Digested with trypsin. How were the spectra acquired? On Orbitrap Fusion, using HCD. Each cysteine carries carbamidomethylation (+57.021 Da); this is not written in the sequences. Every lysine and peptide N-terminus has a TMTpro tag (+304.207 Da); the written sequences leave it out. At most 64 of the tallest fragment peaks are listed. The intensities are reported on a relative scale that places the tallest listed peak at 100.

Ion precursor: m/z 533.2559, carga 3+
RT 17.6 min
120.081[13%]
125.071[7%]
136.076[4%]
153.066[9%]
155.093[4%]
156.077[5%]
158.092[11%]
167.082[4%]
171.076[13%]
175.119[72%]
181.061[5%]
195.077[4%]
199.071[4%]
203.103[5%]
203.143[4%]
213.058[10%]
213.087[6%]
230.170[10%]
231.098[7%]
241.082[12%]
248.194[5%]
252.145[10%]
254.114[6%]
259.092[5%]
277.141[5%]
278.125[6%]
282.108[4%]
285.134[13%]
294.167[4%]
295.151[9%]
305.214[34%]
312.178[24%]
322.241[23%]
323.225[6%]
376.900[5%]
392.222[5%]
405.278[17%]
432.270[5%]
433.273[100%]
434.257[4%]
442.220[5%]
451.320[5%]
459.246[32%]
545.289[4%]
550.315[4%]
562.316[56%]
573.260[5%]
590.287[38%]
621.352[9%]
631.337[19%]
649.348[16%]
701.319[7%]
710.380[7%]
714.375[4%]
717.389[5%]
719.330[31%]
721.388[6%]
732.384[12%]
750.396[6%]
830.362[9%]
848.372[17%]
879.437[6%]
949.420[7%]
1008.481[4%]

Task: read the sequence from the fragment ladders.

The precursor's neutral mass is 1596.746 Da, given m/z 533.2559 and charge 3+.

y series, read from the C-terminus, beginning at water plus a proton (19.018):
y1 175.119: +156.101 = R
y2 312.178: +137.059 = H
y3 459.246: +147.068 = F
y4 590.287: +131.041 = M
y5 719.330: +129.043 = E
y6 848.372: +129.042 = E
y7 949.420: +101.048 = T
MH+ exceeds the last y ion by 648.33, corresponding to a gap that this step does not resolve

b ions: N-terminus first, starting mass one proton (1.007):
b1 433.273: +432.266 = Q with the terminal +304.21
b2 562.316: +129.043 = E
b3 649.348: +87.032 = S
b4 750.396: +101.048 = T
b5 879.437: +129.041 = E
b6 1008.481: +129.044 = E

The spectrum matches QESTEEMFHR, whose calculated mass is 1596.753 Da.

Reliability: confident, 99%
Fragment matches: {"175.119": "y1", "312.178": "y2", "459.246": "y3", "590.287": "y4", "719.330": "y5", "848.372": "y6", "949.420": "y7", "433.273": "b1", "562.316": "b2", "649.348": "b3", "750.396": "b4", "879.437": "b5", "1008.481": "b6", "158.092": "y1-17", "294.167": "y2-18", "295.151": "y2-17", "442.220": "y3-17", "573.260": "y4-17", "701.319": "y5-18", "830.362": "y6-18", "545.289": "b2-17", "631.337": "b3-18", "732.384": "b4-18", "405.278": "a1", "621.352": "a3", "203.103": "internal TE-28", "213.087": "internal TE-18", "231.098": "internal TE", "241.082": "internal EE-18", "259.092": "internal EE", "285.134": "internal FH", "120.081": "immonium F", "305.214": "intact tag"}